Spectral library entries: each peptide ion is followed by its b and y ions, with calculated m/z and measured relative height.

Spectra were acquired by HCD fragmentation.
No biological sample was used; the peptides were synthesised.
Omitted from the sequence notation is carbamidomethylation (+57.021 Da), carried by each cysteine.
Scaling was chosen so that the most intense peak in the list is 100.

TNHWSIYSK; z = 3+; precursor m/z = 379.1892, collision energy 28
{397.208, 100} = y3+
{234.145, 88} = y2+
{147.113, 63} = y1+
{626.268, 28} = b5+
{353.157, 26} = b3+
{597.324, 21} = y5+
{510.292, 19} = y4+
{783.404, 19} = y6+
{517.756, 17} = y8++
{460.735, 15} = y7++
{199.108, 10} = y3++
{539.236, 9} = b4+
{255.650, 4} = y4++
{739.352, 3} = b6+
{270.122, 2} = b4++
{313.638, 2} = b5++

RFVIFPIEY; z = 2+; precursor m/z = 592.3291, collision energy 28
{663.398, 100} = b5+
{873.535, 80} = b7+
{1002.577, 39} = b8+
{182.081, 33} = y1+
{380.729, 26} = b6++
{516.329, 17} = b4+
{521.261, 17} = y4+
{311.124, 12} = y2+
{332.202, 6} = b5++
{668.329, 6} = y5+
{403.245, 2} = b3+
{437.271, 2} = b7++
{501.792, 2} = b8++
{760.450, 1} = b6+

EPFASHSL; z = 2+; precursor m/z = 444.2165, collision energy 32
{514.262, 100} = y5+
{443.225, 80} = y4+
{661.330, 71} = y6+
{356.193, 61} = y3+
{110.071, 34} = Imm-H
{379.695, 18} = y7++
{219.134, 14} = y2+
{132.102, 8} = y1+
{758.383, 2} = y7+

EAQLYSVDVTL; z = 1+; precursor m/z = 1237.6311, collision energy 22
{1005.489, 100} = b9+
{906.420, 48} = b8+
{1106.536, 45} = b10+
{605.293, 40} = b5+
{791.393, 26} = b7+
{692.325, 19} = b6+
{796.409, 15} = y7+
{442.230, 11} = b4+
{329.146, 6} = b3+

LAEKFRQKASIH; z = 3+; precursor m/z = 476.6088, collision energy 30
{657.867, 100} = y11++
{622.349, 94} = y10++
{156.077, 79} = y1+
{493.780, 29} = y8++
{557.828, 28} = y9++
{185.128, 27} = b2+
{636.875, 25} = b11++
{580.333, 17} = b10++
{427.230, 9} = y4+
{1159.658, 8} = b10+
{589.334, 7} = b5+
{269.161, 5} = y2+
{501.298, 5} = b8++
{314.171, 4} = b3+
{356.193, 3} = y3+

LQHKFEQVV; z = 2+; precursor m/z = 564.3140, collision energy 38
{379.209, 100} = b3+
{242.150, 66} = b2+
{118.086, 51} = y1+
{217.155, 47} = y2+
{911.473, 43} = b7+
{783.415, 39} = b6+
{507.304, 35} = b4+
{654.372, 32} = b5+
{886.478, 30} = y7+
{749.419, 17} = y6+
{456.240, 16} = b7++
{474.256, 15} = y4+
{392.211, 11} = b6++
{345.213, 4} = y3+

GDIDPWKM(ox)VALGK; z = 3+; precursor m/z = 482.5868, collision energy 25
{523.297, 100} = y9++
{580.810, 56} = y10++
{637.352, 52} = y11++
{173.056, 14} = b2+
{388.255, 9} = y4+
{204.134, 7} = y2+
{634.359, 7} = y6+
{401.167, 6} = b4+
{474.770, 6} = y8++
{487.324, 6} = y5+
{286.140, 5} = b3+
{317.218, 5} = y3+
{147.113, 4} = y1+
{480.218, 4} = b8++
{762.454, 4} = y7+
{694.866, 3} = y12++
{381.731, 2} = y7++
{684.299, 2} = b6+
{812.394, 2} = b7+
{959.429, 2} = b8+
{244.166, 1} = y5++
{317.683, 1} = y6++
{529.752, 1} = b9++
{948.534, 1} = y8+
{1045.586, 1} = y9+

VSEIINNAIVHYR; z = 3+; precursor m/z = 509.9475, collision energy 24
{714.883, 100} = y12++
{671.367, 75} = y11++
{550.304, 70} = y9++
{606.846, 52} = y10++
{493.762, 33} = y8++
{187.108, 27} = b2+
{574.310, 26} = y4+
{687.394, 17} = y5+
{475.241, 15} = y3+
{316.150, 12} = b3+
{986.517, 12} = y8+
{338.182, 7} = y2+
{758.431, 7} = y6+
{872.474, 7} = y7+
{429.234, 6} = b4+
{436.741, 5} = y7++
{1099.601, 5} = y9+
{175.119, 3} = y1+
{287.658, 2} = y4++
{344.200, 2} = y5++
{379.719, 2} = y6++
{770.404, 2} = b7+
{841.441, 2} = b8+
{238.124, 1} = y3++

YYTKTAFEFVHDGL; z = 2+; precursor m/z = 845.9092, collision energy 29
{441.209, 100} = y4+
{1135.542, 74} = y10+
{327.134, 43} = b2+
{1034.494, 41} = y9+
{682.846, 36} = y12++
{751.851, 35} = b12++
{963.457, 31} = y8+
{1364.684, 29} = y12+
{428.182, 27} = b3+
{687.346, 26} = y6+
{1250.609, 26} = b10+
{540.278, 23} = y5+
{632.322, 23} = y11++
{657.324, 20} = b5+
{1263.637, 19} = y11+
{694.338, 18} = b11++
{816.389, 16} = y7+
{764.378, 15} = y13++
{728.361, 13} = b6+
{780.362, 13} = b13++
{1004.472, 13} = b8+
{1151.541, 11} = b9+
{556.277, 9} = b4+
{875.430, 8} = b7+
{304.150, 3} = y3+
{1527.748, 3} = y13+
{132.102, 2} = y1+

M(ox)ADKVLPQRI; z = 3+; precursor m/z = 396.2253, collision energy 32
{513.314, 100} = y4+
{257.161, 16} = y4++
{416.262, 15} = y3+
{561.270, 10} = b5+
{626.398, 10} = y5+
{334.107, 5} = b3+
{462.202, 5} = b4+
{219.080, 4} = b2+
{288.203, 3} = y2+
{725.467, 3} = y6+
{132.102, 2} = y1+

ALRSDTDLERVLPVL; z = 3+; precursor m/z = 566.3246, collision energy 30
{685.375, 100} = b12++
{783.436, 67} = b14++
{628.833, 37} = b11++
{132.102, 31} = y1+
{579.299, 10} = b10++
{328.223, 8} = y3+
{733.902, 8} = b13++
{759.363, 5} = b7+
{543.289, 3} = b5+

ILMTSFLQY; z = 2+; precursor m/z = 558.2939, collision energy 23
{182.081, 100} = y1+
{934.507, 45} = b8+
{693.364, 41} = b6+
{310.140, 29} = y2+
{806.448, 29} = b7+
{227.175, 28} = b2+
{889.412, 16} = y7+
{423.224, 10} = y3+
{459.264, 5} = b4+
{758.372, 5} = y6+
{358.216, 4} = b3+

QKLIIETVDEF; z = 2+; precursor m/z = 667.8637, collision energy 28
{166.086, 100} = y1+
{1040.599, 58} = b9+
{410.156, 47} = y3+
{483.329, 47} = b4+
{520.803, 45} = b9++
{295.129, 37} = y2+
{596.413, 36} = b5+
{925.572, 35} = b8+
{826.503, 30} = b7+
{1169.641, 27} = b10+
{725.456, 25} = b6+
{739.314, 23} = y6+
{370.245, 22} = b3+
{852.399, 21} = y7+
{585.324, 19} = b10++
{610.272, 18} = y5+
{413.755, 10} = b7++
{509.224, 10} = y4+

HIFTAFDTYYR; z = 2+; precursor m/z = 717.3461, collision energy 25
{1183.542, 100} = y9+
{251.150, 56} = b2+
{1036.473, 18} = y8+
{1296.626, 14} = y10+
{602.293, 8} = y4+
{864.389, 8} = y6+
{935.426, 8} = y7+
{398.219, 7} = b3+
{832.399, 4} = b7+
{499.266, 3} = b4+
{570.303, 3} = b5+
{175.119, 2} = y1+